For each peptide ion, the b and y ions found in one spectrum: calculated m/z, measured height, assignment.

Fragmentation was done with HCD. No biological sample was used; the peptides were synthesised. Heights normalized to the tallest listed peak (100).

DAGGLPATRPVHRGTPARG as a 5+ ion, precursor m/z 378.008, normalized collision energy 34
- 187.071 | 14 = b2+
- 244.093 | 9 = b3+
- 301.114 | 16 = b4+
- 303.178 | 2 = y3+
- 349.865 | 2 = y10+++
- 357.704 | 3 = y7++
- 400.230 | 7 = y4+
- 401.899 | 1 = y11+++
- 414.198 | 2 = b5+
- 426.233 | 6 = y8++
- 435.581 | 23 = y12+++
- 459.260 | 88 = y13+++
- 462.585 | 2 = b14+++
- 491.611 | 100 = y14+++
- 501.278 | 2 = y5+
- 524.294 | 24 = y10++
- 529.306 | 4 = y15+++
- 548.313 | 3 = y16+++
- 558.299 | 12 = y6+
- 567.320 | 4 = y17+++

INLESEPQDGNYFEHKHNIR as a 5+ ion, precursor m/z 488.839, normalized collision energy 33
- 175.119 | 22 = y1+
- 228.134 | 76 = b2+
- 268.824 | 2 = y6+++
- 270.156 | 16 = y4++
- 288.203 | 12 = y2+
- 334.204 | 6 = y5++
- 341.218 | 19 = b3+
- 402.246 | 33 = y3+
- 402.733 | 51 = y6++
- 415.216 | 6 = y9+++
- 453.230 | 2 = y10+++
- 467.254 | 22 = y7++
- 470.261 | 9 = b4+
- 472.237 | 2 = y11+++
- 510.580 | 2 = y12+++
- 539.305 | 100 = y4+
- 540.789 | 50 = y8++
- 557.293 | 8 = b5+
- 585.617 | 14 = y14+++
- 622.320 | 35 = y9++
- 667.400 | 50 = y5+
- 679.342 | 9 = y10++
- 686.336 | 4 = b6+
- 707.852 | 24 = y11++
- 765.366 | 34 = y12++
- 804.459 | 24 = y6+
- 829.395 | 6 = y13++
- 933.501 | 15 = y7+
- 1080.570 | 8 = y8+

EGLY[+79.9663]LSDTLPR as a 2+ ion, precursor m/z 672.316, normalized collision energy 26
- 175.119 | 5 = y1+
- 187.071 | 10 = b2+
- 272.172 | 66 = y2+
- 300.155 | 5 = b3+
- 385.256 | 17 = y3+
- 486.303 | 24 = y4+
- 522.742 | 4 = y8++
- 543.185 | 11 = b4+
- 579.284 | 40 = y9++
- 601.330 | 29 = y5+
- 607.794 | 7 = y10++
- 656.269 | 4 = b5+
- 688.362 | 100 = y6+
- 743.301 | 1 = b6+
- 801.446 | 64 = y7+
- 858.328 | 3 = b7+
- 959.376 | 2 = b8+
- 1044.476 | 44 = y8+
- 1072.460 | 1 = b9+
- 1157.560 | 2 = y9+

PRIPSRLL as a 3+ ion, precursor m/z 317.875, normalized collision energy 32
- 127.584 | 3 = b2++
- 132.102 | 3 = y1+
- 184.126 | 1 = b3++
- 245.186 | 4 = y2+
- 254.161 | 100 = b2+
- 293.190 | 4 = y5++
- 354.219 | 13 = b6++
- 367.245 | 14 = b3+
- 401.287 | 7 = y3+
- 427.782 | 9 = y7++
- 488.319 | 47 = y4+
- 551.330 | 3 = b5+
- 585.372 | 33 = y5+
- 698.456 | 1 = y6+

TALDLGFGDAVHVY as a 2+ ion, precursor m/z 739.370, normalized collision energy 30
- 173.092 | 100 = b2+
- 286.176 | 22 = b3+
- 401.203 | 84 = b4+
- 418.208 | 55 = y3+
- 514.287 | 12 = b5+
- 539.272 | 9 = y10++
- 571.309 | 12 = b6+
- 760.362 | 40 = y7+
- 907.431 | 28 = y8+
- 964.452 | 81 = y9+
- 1077.536 | 32 = y10+
- 1192.563 | 36 = y11+

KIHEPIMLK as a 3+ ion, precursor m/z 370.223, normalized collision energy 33
- 147.113 | 100 = y1+
- 190.126 | 8 = b3++
- 242.186 | 13 = b2+
- 254.648 | 5 = b4++
- 260.197 | 63 = y2+
- 301.191 | 16 = y5++
- 303.174 | 11 = b5++
- 359.716 | 7 = b6++
- 379.245 | 35 = b3+
- 391.237 | 64 = y3+
- 434.241 | 11 = y7++
- 481.778 | 3 = b8++
- 490.784 | 3 = y8++
- 504.321 | 24 = y4+
- 508.288 | 15 = b4+
- 601.374 | 28 = y5+
- 605.341 | 4 = b5+
- 718.425 | 9 = b6+
- 730.417 | 5 = y6+
- 849.465 | 3 = b7+

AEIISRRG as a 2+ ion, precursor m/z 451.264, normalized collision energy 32
- 201.087 | 82 = b2+
- 232.140 | 8 = y2+
- 238.140 | 2 = y4++
- 294.682 | 6 = y5++
- 314.171 | 25 = b3+
- 351.224 | 100 = y6++
- 388.242 | 2 = y3+
- 413.748 | 11 = b7++
- 415.746 | 18 = y7++
- 427.255 | 4 = b4+
- 475.274 | 9 = y4+
- 588.358 | 12 = y5+
- 670.388 | 5 = b6+
- 701.442 | 11 = y6+
- 830.484 | 2 = y7+

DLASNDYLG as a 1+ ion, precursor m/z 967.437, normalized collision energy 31
- 189.123 | 5 = y2+
- 229.118 | 100 = b2+
- 300.155 | 78 = b3+
- 352.187 | 7 = y3+
- 387.187 | 18 = b4+
- 501.230 | 12 = b5+
- 616.257 | 49 = b6+
- 779.321 | 26 = b7+

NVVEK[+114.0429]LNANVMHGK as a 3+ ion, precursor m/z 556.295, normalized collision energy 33
- 147.113 | 28 = y1+
- 204.134 | 49 = y2+
- 214.119 | 80 = b2+
- 313.187 | 19 = b3+
- 341.193 | 70 = y3+
- 435.716 | 7 = y8++
- 472.234 | 52 = y4+
- 571.302 | 31 = y5+
- 613.327 | 53 = y10++
- 677.848 | 36 = y11++
- 685.345 | 41 = y6+
- 727.383 | 75 = y12++
- 732.375 | 23 = b12++
- 756.382 | 52 = y7+
- 776.917 | 19 = y13++
- 870.425 | 100 = y8+
- 982.532 | 11 = b8+
- 983.509 | 80 = y9+

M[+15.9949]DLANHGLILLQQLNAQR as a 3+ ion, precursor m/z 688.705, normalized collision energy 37
- 175.119 | 43 = y1+
- 263.070 | 17 = b2+
- 303.178 | 16 = y2+
- 349.650 | 3 = b6++
- 374.215 | 31 = y3+
- 376.154 | 18 = b3+
- 378.161 | 30 = b7++
- 434.703 | 31 = b8++
- 447.191 | 3 = b4+
- 488.258 | 79 = y4+
- 491.245 | 12 = b9++
- 547.787 | 5 = b10++
- 601.342 | 86 = y5+
- 698.293 | 12 = b6+
- 729.400 | 99 = y6+
- 755.314 | 22 = b7+
- 857.459 | 100 = y7+
- 868.398 | 87 = b8+
- 970.543 | 45 = y8+
- 981.482 | 75 = b9+
- 1083.627 | 20 = y9+
- 1094.566 | 35 = b10+
- 1196.711 | 5 = y10+
- 1207.650 | 9 = b11+
- 1335.709 | 2 = b12+
- 1366.817 | 4 = y12+